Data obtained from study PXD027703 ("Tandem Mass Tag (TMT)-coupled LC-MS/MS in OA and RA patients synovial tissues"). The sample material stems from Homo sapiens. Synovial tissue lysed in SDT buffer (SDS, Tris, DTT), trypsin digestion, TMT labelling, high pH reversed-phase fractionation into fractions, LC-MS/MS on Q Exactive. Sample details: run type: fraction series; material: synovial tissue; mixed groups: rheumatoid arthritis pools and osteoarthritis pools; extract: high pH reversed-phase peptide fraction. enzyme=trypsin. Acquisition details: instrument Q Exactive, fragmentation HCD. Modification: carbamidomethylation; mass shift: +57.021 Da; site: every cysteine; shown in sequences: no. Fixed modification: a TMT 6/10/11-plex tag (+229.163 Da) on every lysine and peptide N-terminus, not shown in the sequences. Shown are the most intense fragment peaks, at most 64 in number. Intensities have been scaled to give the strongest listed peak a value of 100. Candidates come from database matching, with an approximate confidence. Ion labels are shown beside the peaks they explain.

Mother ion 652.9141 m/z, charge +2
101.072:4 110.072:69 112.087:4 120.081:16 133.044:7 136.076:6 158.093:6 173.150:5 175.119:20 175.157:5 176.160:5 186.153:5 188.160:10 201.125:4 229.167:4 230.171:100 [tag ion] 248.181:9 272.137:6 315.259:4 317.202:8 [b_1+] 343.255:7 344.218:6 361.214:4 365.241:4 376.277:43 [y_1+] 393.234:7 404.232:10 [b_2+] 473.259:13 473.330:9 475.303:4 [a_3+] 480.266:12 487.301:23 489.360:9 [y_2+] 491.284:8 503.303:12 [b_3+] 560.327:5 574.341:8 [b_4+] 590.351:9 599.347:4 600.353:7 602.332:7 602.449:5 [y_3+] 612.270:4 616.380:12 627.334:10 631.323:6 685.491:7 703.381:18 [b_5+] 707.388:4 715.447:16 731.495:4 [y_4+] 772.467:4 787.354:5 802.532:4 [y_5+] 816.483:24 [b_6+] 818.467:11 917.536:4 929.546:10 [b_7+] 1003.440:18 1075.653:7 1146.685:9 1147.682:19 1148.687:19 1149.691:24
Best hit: SSVAEILK
Confidence in the match: 99%
Modifications: only the fixed ones
Molecular formula: C53[13C]8H107N11[15N]2O17
Calculated mass: 1303.8117 Da
Error: +1.5 ppm
Source protein: Chemerin-like receptor 2 (CMKLR2, P46091)
Protein positions: 317-324
Protein's organism: Homo sapiens
Precursor neutral mass: 1303.814 Da